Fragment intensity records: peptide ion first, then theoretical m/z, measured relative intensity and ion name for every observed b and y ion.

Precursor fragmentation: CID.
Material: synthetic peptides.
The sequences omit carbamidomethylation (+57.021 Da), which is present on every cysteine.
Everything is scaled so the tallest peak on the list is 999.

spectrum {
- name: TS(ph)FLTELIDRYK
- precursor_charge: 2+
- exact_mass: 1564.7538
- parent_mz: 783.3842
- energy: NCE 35
peak_mz  INTENSITY  Annotation
466.277  999  y3
649.361  949  y10^2+
694.388  220  y5
581.304  200  y4
1037.563  190  y8
710.331  170  b11^2+
807.472  170  y6
1100.491  170  b9
630.253  90  b5
936.515  90  y7
310.176  60  y2
759.296  60  b6
575.827  50  y9^2+
732.860  50  y11^2+
985.464  50  b8
1150.647  50  y9
1419.656  50  b11
416.122  40  b3
529.206  40  b4
468.761  30  y7^2+
628.800  30  b10^2+
404.240  20  y6^2+
519.285  10  y8^2+
1256.592  10  b10
}

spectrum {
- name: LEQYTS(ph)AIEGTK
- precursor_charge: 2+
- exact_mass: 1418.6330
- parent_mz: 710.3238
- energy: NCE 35
peak_mz  INTENSITY  Annotation
635.304  999  b5
434.225  969  y4
589.260  919  y10^2+
1049.455  679  y9
785.344  639  y7
886.392  549  y8
305.182  539  y3
371.193  480  b3
547.309  420  y5
653.782  420  y11^2+
534.256  340  b4
618.346  240  y6
243.134  210  b2
986.423  180  b8
1115.466  170  b9
1273.535  130  b11
1177.514  100  y10
443.700  90  y8^2+
873.339  90  b7
525.231  70  y9^2+
802.302  50  b6
1172.487  50  b10
248.160  30  y2
393.176  20  y7^2+
1306.556  10  y11
}

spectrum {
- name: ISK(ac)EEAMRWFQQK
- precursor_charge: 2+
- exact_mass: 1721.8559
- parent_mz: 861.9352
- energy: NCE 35
peak_mz  INTENSITY  Annotation
1320.641  999  b10
1448.699  969  b11
805.393  719  y12^2+
987.493  639  b8
1173.572  569  b9
761.877  539  y11^2+
1094.556  480  y8
736.378  430  y5
1223.599  420  y9
892.479  410  y6
1023.519  290  y7
1576.758  260  b12
1352.642  250  y10
550.298  240  y4
788.882  180  b12^2+
587.290  110  b9^2+
700.351  110  b6
724.853  110  b11^2+
500.271  100  b4
831.392  100  b7
275.171  80  y2
612.303  80  y9^2+
403.230  60  y3
629.314  60  b5
660.824  50  b10^2+
676.824  50  y10^2+
371.229  40  b3
350.679  30  b6^2+
1522.747  30  y11
494.250  20  b8^2+
512.263  20  y7^2+
547.782  20  y8^2+
}

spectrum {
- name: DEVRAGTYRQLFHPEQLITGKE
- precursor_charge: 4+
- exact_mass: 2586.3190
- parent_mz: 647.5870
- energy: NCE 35
peak_mz  INTENSITY  Annotation
787.397  999  b13^2+
681.013  579  b17^3+
788.451  360  y7
600.632  250  b15^3+
771.398  240  b20^3+
718.868  210  b12^2+
507.777  170  y9^2+
814.096  120  b21^3+
752.390  100  b19^3+
1021.016  60  b17^2+
434.225  50  y4
525.267  50  b13^3+
900.445  50  b15^2+
547.309  40  y5
964.474  40  b16^2+
1077.558  40  b18^2+
620.332  30  y15^3+
660.393  30  y6
729.353  30  b7
770.412  30  y13^2+
848.462  30  y14^2+
1014.547  30  y9
333.177  20  y3
571.283  20  b5
628.305  20  b6
673.022  20  y17^3+
917.494  20  y8
276.155  10  y2
524.762  10  b9^2+
565.977  10  y14^3+
588.791  10  b10^2+
696.701  10  y18^3+
748.734  10  y19^3+
781.757  10  y20^3+
1156.593  10  b20^2+
}

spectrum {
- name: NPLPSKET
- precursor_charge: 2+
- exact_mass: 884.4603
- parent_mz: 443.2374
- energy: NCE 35
peak_mz  INTENSITY  Annotation
561.288  999  y5
325.187  500  b3
386.216  420  y7^2+
212.103  220  b2
337.690  210  y6^2+
674.372  90  y6
377.203  60  y3
766.409  50  b7
383.708  40  b7^2+
281.148  20  y5^2+
422.240  20  b4
464.235  20  y4
637.367  20  b6
}

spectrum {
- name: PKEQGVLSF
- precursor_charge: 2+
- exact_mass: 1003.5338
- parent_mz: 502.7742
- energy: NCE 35
peak_mz  INTENSITY  Annotation
752.430  999  b7
639.346  969  b6
253.118  569  y2
839.462  370  b8
420.235  360  b8^2+
366.202  300  y3
166.086  250  y1
483.256  150  b4
355.198  110  b3
226.155  80  b2
779.393  60  y7
522.292  50  y5
650.351  50  y6
907.488  50  y8
465.271  40  y4
270.642  30  b5^2+
540.278  30  b5
376.719  20  b7^2+
454.248  10  y8^2+
}

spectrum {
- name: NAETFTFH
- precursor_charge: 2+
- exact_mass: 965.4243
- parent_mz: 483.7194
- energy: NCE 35
peak_mz  INTENSITY  Annotation
781.352  999  y6
652.309  849  y5
186.087  390  b2
551.261  330  y4
315.130  290  b3
404.193  200  y3
416.178  170  b4
426.698  70  y7^2+
303.145  60  y2
156.077  50  y1
563.246  40  b5
391.179  30  y6^2+
664.294  30  b6
852.389  30  y7
326.658  20  y5^2+
811.362  20  b7
276.134  10  y4^2+
}

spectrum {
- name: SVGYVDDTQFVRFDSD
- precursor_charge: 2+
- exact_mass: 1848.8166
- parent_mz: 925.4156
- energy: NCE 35
peak_mz  INTENSITY  Annotation
639.273  999  y5
815.381  420  b14^2+
885.410  390  y7
1211.558  350  b11
858.897  340  b15^2+
1344.570  330  y11
1443.639  230  y12
832.365  220  y14^2+
1367.659  220  b12
738.342  180  y6
1229.543  130  y10
1114.516  120  y9
621.288  110  b6
881.900  110  y15^2+
722.323  90  y12^2+
1112.490  90  b10
483.172  80  y4
736.315  80  b7
965.421  80  b9
1013.469  80  y8
757.867  70  b13^2+
803.855  70  y13^2+
837.362  70  b8
407.193  60  b4
684.333  60  b12^2+
506.261  40  b5
1514.727  40  b13
1663.724  40  y14
615.275  10  y10^2+
}

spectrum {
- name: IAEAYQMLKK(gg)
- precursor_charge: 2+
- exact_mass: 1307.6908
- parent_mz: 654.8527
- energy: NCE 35
peak_mz  INTENSITY  Annotation
598.311  999  y9^2+
633.375  559  y4
924.497  490  y6
389.251  440  y2
761.434  420  y5
562.792  370  y8^2+
502.335  350  y3
920.455  350  b8
261.156  310  y1
995.534  250  y7
807.371  200  b7
1048.550  190  b9
548.271  170  b5
1124.577  160  y8
385.208  130  b4
314.171  120  b3
676.330  100  b6
462.752  50  y6^2+
498.271  30  y7^2+
1195.614  30  y9
185.128  20  b2
381.221  10  y5^2+
}

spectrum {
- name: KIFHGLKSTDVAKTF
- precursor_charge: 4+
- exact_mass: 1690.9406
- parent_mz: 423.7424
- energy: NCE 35
peak_mz  INTENSITY  Annotation
484.261  999  y13^3+
376.545  812  b10^3+
564.314  624  b10^2+
466.266  541  y4
509.628  375  b14^3+
583.824  375  y11^2+
565.334  270  y5
263.660  208  b4^2+
409.568  208  b11^3+
555.314  208  y10^2+
613.848  208  b11^2+
166.086  187  y1
395.229  187  y3
370.545  166  y10^3+
412.761  146  b7^2+
521.956  146  y14^3+
649.367  146  b12^2+
283.171  104  y5^2+
475.945  104  b13^3+
267.134  83  y2
456.277  83  b8^2+
498.772  83  y9^2+
652.354  83  y12^2+
242.186  62  b2
338.203  62  b9^3+
340.684  62  y6^2+
348.713  62  b6^2+
435.238  62  y12^3+
506.801  62  b9^2+
526.314  62  b4
680.361  62  y6
233.637  42  y4^2+
391.208  42  y7^2+
713.414  42  b13^2+
725.888  42  y13^2+
583.335  21  b5
696.419  21  b6
}

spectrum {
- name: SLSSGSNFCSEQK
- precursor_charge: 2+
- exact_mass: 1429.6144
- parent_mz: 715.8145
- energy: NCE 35
peak_mz  INTENSITY  Annotation
615.756  999  y11^2+
651.277  479  y5
491.246  424  y4
798.345  370  y6
1056.442  329  y9
1143.474  329  y10
1230.505  315  y11
912.388  246  y7
999.420  246  y8
572.240  178  y10^2+
780.352  123  b8
1156.458  123  b11
275.171  110  y2
940.383  110  b9
1284.516  110  b12
404.214  82  y3
672.298  82  y12^2+
288.155  68  b3
633.284  68  b7
528.724  55  y9^2+
432.209  41  b5
456.698  41  y7^2+
519.241  41  b6
375.187  27  b4
1027.415  27  b10
}